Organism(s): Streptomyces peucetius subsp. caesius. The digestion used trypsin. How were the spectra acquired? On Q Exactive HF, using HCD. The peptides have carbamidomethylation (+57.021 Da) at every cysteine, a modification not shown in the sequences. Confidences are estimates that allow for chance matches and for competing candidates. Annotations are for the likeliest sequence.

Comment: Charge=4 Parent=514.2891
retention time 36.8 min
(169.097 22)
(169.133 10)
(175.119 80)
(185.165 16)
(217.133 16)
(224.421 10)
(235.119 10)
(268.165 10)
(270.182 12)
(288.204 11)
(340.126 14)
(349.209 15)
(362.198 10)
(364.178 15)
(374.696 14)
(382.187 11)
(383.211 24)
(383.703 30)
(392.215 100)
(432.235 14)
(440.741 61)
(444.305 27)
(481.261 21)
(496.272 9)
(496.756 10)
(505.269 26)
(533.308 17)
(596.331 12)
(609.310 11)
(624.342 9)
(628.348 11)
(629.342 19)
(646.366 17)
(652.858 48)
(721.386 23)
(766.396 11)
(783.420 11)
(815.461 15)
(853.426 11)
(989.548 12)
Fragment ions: 175.119 y1 | 440.741 y8-NH3^2 | 652.858 y13^2 | 721.386 y14^2 | 169.097 b2 | 481.261 b10^2 | 629.342 y18^3 | 349.209 y6^2 | 596.331 y17^3 | 270.182 internal AVV | 268.165 b3 | 624.342 y12^2
Assignment: PAVVFVHGGPVPAEARPTPR
Chance of being right: 0.90
Mods: none; Molecular formula: C94H148N28O24; Monoisotopic mass: 2053.1221 Da; Share of listed intensity explained: 40%; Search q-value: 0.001